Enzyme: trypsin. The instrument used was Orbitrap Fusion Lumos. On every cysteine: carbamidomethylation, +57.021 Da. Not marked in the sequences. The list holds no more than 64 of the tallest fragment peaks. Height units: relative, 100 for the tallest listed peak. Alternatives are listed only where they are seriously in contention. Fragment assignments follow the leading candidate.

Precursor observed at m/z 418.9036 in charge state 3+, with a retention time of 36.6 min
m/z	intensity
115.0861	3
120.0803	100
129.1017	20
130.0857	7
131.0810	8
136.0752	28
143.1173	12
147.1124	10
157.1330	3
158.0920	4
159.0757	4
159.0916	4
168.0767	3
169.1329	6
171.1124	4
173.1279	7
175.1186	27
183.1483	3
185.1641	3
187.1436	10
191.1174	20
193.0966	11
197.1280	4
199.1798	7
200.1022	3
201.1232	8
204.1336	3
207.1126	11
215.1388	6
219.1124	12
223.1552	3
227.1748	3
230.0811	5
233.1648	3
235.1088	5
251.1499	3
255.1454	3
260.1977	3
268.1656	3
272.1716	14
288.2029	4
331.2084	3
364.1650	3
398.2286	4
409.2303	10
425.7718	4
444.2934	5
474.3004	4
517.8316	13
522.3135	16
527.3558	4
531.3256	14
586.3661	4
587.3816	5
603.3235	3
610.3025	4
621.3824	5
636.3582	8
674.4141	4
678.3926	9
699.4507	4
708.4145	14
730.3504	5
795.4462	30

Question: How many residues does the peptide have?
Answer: Its length is 12 residues.

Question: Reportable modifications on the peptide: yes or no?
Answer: No reportable modification.

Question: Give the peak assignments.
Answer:
mz,ion
120.0803,F immonium
143.1173,internal-GI-CO
158.0920,y1-NH3
171.1124,internal-GI
173.1279,internal-IS-CO
175.1186,y1
191.1174,a2
200.1022,internal-AAG
201.1232,internal-IS
219.1124,b2
223.1552,internal-IH-CO
251.1499,internal-IH
255.1454,y2-NH3
272.1716,y2
398.2286,y7^2
409.2303,y3
522.3135,y4
621.3824,y5
708.4145,y6
795.4462,y7

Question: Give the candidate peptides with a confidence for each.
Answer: FAAGISSVIHPR - 99%

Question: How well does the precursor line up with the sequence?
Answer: We calculate m/z 418.9033, so the error is +0.7 ppm.

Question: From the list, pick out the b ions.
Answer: b2.